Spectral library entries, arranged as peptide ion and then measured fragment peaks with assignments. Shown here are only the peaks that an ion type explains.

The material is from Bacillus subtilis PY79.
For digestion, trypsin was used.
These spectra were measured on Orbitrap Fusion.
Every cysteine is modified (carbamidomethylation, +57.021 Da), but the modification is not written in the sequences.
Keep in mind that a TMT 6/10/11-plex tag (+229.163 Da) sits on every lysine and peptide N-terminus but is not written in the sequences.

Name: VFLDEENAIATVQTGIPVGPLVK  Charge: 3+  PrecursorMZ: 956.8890
120.081	80	Imm-F
155.082	32	internal GP
169.134	87	internal PV-28
183.150	37	internal IP-28
197.129	36	internal PV
211.145	48	internal IP
230.171	273	intact tag
244.094	33	internal EN
254.151	60	internal PVG
268.166	87	internal GIP
329.240	51	b(1)
367.235	38	internal GIPV
376.277	342	y(1)
464.288	45	internal PVGPL
475.346	196	y(2)
476.308	65	b(2)
588.430	39	y(3)
589.393	125	b(3)
685.483	173	y(4)
704.421	249	b(4)
742.505	404	y(5)
833.463	272	b(5)
841.574	60	y(6)
938.627	658	y(7)
962.506	421	b(6)
1076.549	392	b(7)
1108.735	33	y(9)
1119.590	55	a(8)
1129.577	57	b(8)-18
1147.587	999	b(8)
1209.780	31	y(10)
1260.670	165	b(9)
1331.705	69	b(10)
1414.748	51	b(11)-18
Posterior probability: 99%